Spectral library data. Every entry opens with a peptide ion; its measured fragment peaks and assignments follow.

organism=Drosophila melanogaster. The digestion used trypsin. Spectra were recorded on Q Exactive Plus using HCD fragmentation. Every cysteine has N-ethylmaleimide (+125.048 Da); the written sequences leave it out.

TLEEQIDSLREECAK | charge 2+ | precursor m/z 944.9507
130.086 11 y1-NH3
147.113 45 y1
175.119 17
187.144 100 a2
197.128 8 b2-H2O
215.139 79 b2
218.150 28 y2
224.679 8
231.098 6 internal EE-CO
236.234 7
236.359 7
241.082 10 internal EE-H2O
243.134 8 internal LE
258.108 10 internal EQ
259.092 16 internal EE
268.129 19
286.140 6
314.206 11
326.171 7 b3-H2O
333.000 7
344.181 35 b3
369.140 17 internal EEQ-H2O
381.213 7
387.150 18 internal EEQ
400.081 7
445.138 11
446.207 52 y3
454.231 10
455.214 11 b4-H2O
473.224 32 b4
490.249 7
511.252 9
514.249 9
530.756 7 y8++
532.261 73
546.299 6
547.855 7
575.248 17 y4
583.271 10 b5-H2O
584.392 6
601.283 29 b5
615.263 8
645.349 9
671.419 13
677.155 8
684.316 9
696.354 9 b6-H2O
700.330 16 y11-NH3++
704.293 13 y5
708.842 18 y11++
714.368 14 b6
744.643 7
756.350 8
764.357 11 y12-H2O++
773.366 40 y12++
786.445 12
788.276 8
789.281 8
828.878 15 y13-H2O++
829.384 33
837.885 89 y13++
854.429 12
860.392 27 y6
865.432 18
894.430 16 y14++
922.936 24
928.435 7
935.489 9
935.944 53 precursor-H2O++
1000.582 16
1042.493 12 y8-H2O
1060.509 89 y8
1081.513 7
1125.578 13
1127.527 8
1167.487 6
1175.537 85 y9
1185.609 9 b10
1210.559 8
1228.577 9
1264.661 8
1288.619 62 y10
1314.649 13 b11
1323.640 20
1341.657 14
1398.672 9 y11-H2O
1399.651 19 y11-NH3
1415.720 8
1416.677 32 y11
1443.687 42 b12
1460.711 8
1519.276 7
1545.721 29 y12
1574.818 7
1620.927 8
1671.754 12 b13
1674.774 29 y13
1714.787 8 a14
1742.793 32 b14
1760.816 10
ID confidence: 0.99

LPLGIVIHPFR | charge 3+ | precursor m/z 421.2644
96.376 1
97.168 7
97.172 4
97.956 1
103.052 2
107.452 1
110.072 36 Imm-H
126.055 2
128.107 82
128.413 1
143.118 8 internal LG-CO
161.731 2
166.061 2
167.376 2
171.113 8 internal LG
173.759 1
175.119 20 y1
183.149 63 a2
183.158 3
185.165 4 internal IV-CO
187.377 1
194.416 1
195.186 4
199.181 4
210.124 7 y3++
211.144 26 b2
213.159 2 internal IV
213.196 5
223.181 9
224.309 4
225.160 3
241.191 70
251.150 3 internal IH
251.176 7
268.166 13 internal PLG
269.186 34
270.180 13 internal GIV
271.176 3
278.653 12 y4++
284.197 11 internal LGI
288.203 3
335.195 11 y5++
342.213 2
350.218 3 internal VIH
353.255 6 a4
355.270 6
359.240 9
365.734 10
374.158 2
377.901 2
381.250 12 b4
383.265 9 internal LGIV
383.570 65 y10+++
383.930 2
384.264 3
384.730 15 y6++
401.231 2 y3-H2O
402.213 4 y3-NH3
407.862 1
419.240 63 y3
419.269 2
441.272 8 y7++
452.322 2
460.288 51
466.339 2 a5
468.356 2
469.783 42 y8++
474.055 1
480.318 11 internal PLGIV
492.331 3
494.334 3 b5
498.534 1
520.325 4
526.325 30 y9++
531.312 2
538.291 3 y4-H2O
555.360 2
556.300 36 y4
565.406 3 a6
573.372 100
573.419 1
574.849 7 y10++
593.402 11 b6
633.406 2
661.408 2
669.384 28 y5
686.456 24
701.445 2
728.467 2
730.458 2
744.836 2
765.874 2
768.451 20 y6
881.537 2 y7
938.558 15 y8
1051.639 4 y9
ID confidence: 0.99

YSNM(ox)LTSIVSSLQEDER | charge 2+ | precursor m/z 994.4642
140.290 4
141.102 4
147.113 6
151.518 4
173.129 4 internal SI-CO
175.119 24 y1
183.150 5
187.145 4 internal LT-CO
201.124 9 internal SI
211.144 6
215.139 6 internal LT
224.121 6
229.118 6
230.114 4
242.150 4 internal LQ
244.165 4
258.145 5
262.086 13 internal NM(ox)
272.172 5
304.161 27 y2
330.167 5
340.188 5
349.117 9 internal SNM(ox)
359.101 4
362.175 4 internal M(ox)LT
365.145 13 b3
375.170 6 internal NM(ox)L
419.188 11 y3
444.191 4
448.183 4 b4-CH4SO
476.218 4 internal NM(ox)LT
476.270 4
486.254 6
486.772 7
512.181 23 b4
548.232 15 y4
561.267 7 b5-CH4SO
563.248 5
572.338 4
580.245 9
582.359 4
597.270 12 a5
598.379 9
599.341 5
608.237 4 b5-NH3
625.266 6 b5
662.316 8 b6-CH4SO
676.289 18 y5
694.287 5
708.303 5 b6-H2O
709.291 4 b6-NH3
726.312 7 b6
750.366 4
777.324 4
789.375 10 y6
795.336 7 b7-H2O
844.423 7
862.431 5 b8-CH4SO
876.406 28 y7
890.410 5
891.394 6
907.809 4
908.417 8 b8-H2O
926.438 5
944.463 4
953.958 4
954.464 6
961.503 4 b9-CH4SO
961.968 19
962.469 29 precursor-CH4SO++
963.438 89 y8
972.537 31
972.969 4
977.454 7
984.969 6
985.461 15 precursor-H2O++
989.482 4
992.442 4
1007.480 4 b9-H2O
1009.481 4
1025.500 4 b9
1031.548 5
1043.568 7
1062.507 100 y9
1062.623 4
1081.623 4
1094.519 4 b10-H2O
1121.650 4
1175.593 32 y10
1178.596 4
1180.691 6
1190.640 7
1235.202 16
1236.204 28
1262.622 69 y11
1346.663 4
1363.672 80 y12
1476.753 22 y13
1572.760 4
1742.977 8
ID confidence: 0.99

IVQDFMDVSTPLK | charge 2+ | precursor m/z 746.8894
104.440 2
120.081 14 Imm-F
128.061 4
129.102 8 y1-H2O
130.086 4 y1-NH3
136.076 3
147.113 14 y1
155.082 3
159.092 3
173.128 5
175.119 4
181.062 2
183.149 2 internal PL-CO
185.165 100 a2
199.071 3
200.138 3 internal VQ-CO
201.124 3
203.066 3
211.108 3
211.144 4 internal PL
213.160 34 b2
226.082 5
226.119 3
227.066 6
228.134 16 internal VQ
230.225 2
234.146 2
244.093 32 internal QD
247.076 4 internal MD
260.088 31
260.197 3 y2
269.206 2
278.601 3
279.291 2
339.239 5 y3-H2O
341.219 11 b3
343.161 10 internal VQD
345.177 6
355.160 5
357.250 50 y3
374.135 9
376.187 4
383.228 3
385.591 2
391.161 8 internal QDF
391.352 2
394.143 4 internal DFM
400.170 3
429.177 6
456.243 11 b4
458.297 16 y4
463.183 3
492.281 5
493.209 3 internal FMDV
505.175 4
519.265 3 y9++
545.330 25 y5
559.288 11
559.789 23
575.325 4
603.313 2 b5
613.798 5
616.329 4
619.224 3
620.202 7
631.808 56 y11-H2O++
637.229 4
640.813 11 y11++
644.398 24 y6
648.748 3
690.346 4 y12++
719.273 3
736.296 3
744.932 3
749.117 3
759.426 32 y7
764.414 5
827.891 3
890.466 30 y8
892.459 5
909.977 5
914.488 3
1020.513 4 y9-NH3
1021.512 7
1037.534 37 y9
1117.572 11
1118.573 33
1152.560 58 y10
1245.582 3
1262.607 5 y11-H2O
1263.597 27 y11-NH3
1280.618 39 y11
1379.676 4 y12
ID confidence: 0.99

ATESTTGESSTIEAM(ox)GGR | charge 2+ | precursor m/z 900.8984
126.172 17
137.831 17
163.070 19
169.654 16
182.931 18
212.076 23
224.211 39
224.222 36
276.088 20
284.124 23 b3-H2O
289.162 24 y3
327.286 19
339.922 19
416.996 19
436.197 29 y4
466.738 21
507.235 43 y5
533.721 27
541.206 28
555.239 25
636.277 53 y6
689.626 40
709.534 25
744.807 20
749.361 34 y7
756.124 30
756.199 21
862.821 42
862.897 26
957.391 23
960.470 29 y10-CH4SO
975.654 20
1013.082 21
1024.470 75 y10
1146.540 32 y12-CH4SO
1152.076 25
1153.513 44 y11
1210.541 100 y12
1311.584 63 y13
1412.630 38 y14
1641.962 26
ID confidence: 0.99

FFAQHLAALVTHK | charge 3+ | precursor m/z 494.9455
103.055 2
110.072 15 Imm-H
112.112 3
115.087 8 internal AA-CO
120.081 100 Imm-F
128.108 1
129.102 6 y1-H2O
130.087 3 y1-NH3
136.076 3
143.082 2 internal AA
143.118 1
145.097 1
147.113 5 y1
156.077 2
157.134 3 internal LA-CO
175.119 4
183.077 2
185.129 3 internal LA
187.108 2
187.144 1
200.103 2 internal AQ
201.070 5
215.103 1
218.150 4
224.796 2
225.196 3
239.114 4 internal TH
249.098 1
251.151 5 internal HL
253.661 1
260.506 1
266.161 3 y2-H2O
267.149 33 a2
272.107 1
277.155 2
284.173 5 y2
295.144 6 b2
316.153 2 b5++
319.152 2
332.688 1
337.162 9 internal AQH
338.182 1 a3
348.138 3
358.698 3
363.199 2
367.208 1 y3-H2O
375.170 1
385.219 6 y3
386.728 1
394.217 2
408.200 1
422.247 1
431.252 2
433.217 1
448.229 1
450.245 2 internal AQHL
456.237 1
475.241 1
482.743 4
484.288 6 y4
510.268 5
510.302 1
521.283 3
531.301 1
550.325 2 y10-H2O++
550.820 3 y10-NH3++
556.275 6
577.328 5
585.842 2 y11-H2O++
586.339 2 y11-H2O++ isotope
592.322 3
594.846 22 y11++
597.320 2
597.371 4 y5
604.332 4
619.357 1
631.299 3 b5
648.370 1
650.399 2 y6-H2O
659.374 2 y12-H2O++
665.359 1
668.373 14 y12++
669.417 1
670.304 16
696.372 2
705.826 5
734.383 4
739.387 2
739.445 13 y7
744.568 1
767.405 3
797.460 1
798.465 1
807.370 3
815.416 1 b7
852.532 7 y8
878.409 5
989.589 5 y9
ID confidence: 0.99